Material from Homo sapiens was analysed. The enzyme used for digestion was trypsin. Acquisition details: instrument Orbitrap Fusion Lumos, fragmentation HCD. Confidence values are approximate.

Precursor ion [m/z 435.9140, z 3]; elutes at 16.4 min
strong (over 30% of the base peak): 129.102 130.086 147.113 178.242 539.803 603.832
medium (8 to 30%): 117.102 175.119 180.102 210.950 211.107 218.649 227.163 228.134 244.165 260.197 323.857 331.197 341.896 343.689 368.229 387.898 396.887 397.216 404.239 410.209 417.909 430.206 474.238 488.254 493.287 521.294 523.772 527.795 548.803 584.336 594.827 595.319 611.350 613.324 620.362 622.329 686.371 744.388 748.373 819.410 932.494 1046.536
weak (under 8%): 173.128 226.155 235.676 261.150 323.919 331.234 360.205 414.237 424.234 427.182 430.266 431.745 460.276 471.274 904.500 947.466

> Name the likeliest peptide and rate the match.
VQHRVPEEALK
Probability correct: 0.99

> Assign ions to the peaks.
{"y9(2+)": 539.803, "y1-H2O": 129.102, "y1": 147.113, "y10(2+)": 603.832, "y1-NH3": 130.086, "y10-NH3(2+)": 595.319, "b9(2+)": 523.772, "b8(2+)": 488.254, "y6": 686.371, "b2": 228.134, "b2-NH3": 211.107, "y10-H2O(2+)": 594.827, "y2": 260.197, "b4": 521.294, "b5": 620.362, "b9": 1046.536, "y6(2+)": 343.689, "y8(2+)": 471.274, "b4(2+)": 261.150, "int PEEA": 427.182, "y3": 331.234, "y4": 460.276, "y9(3+)": 360.205}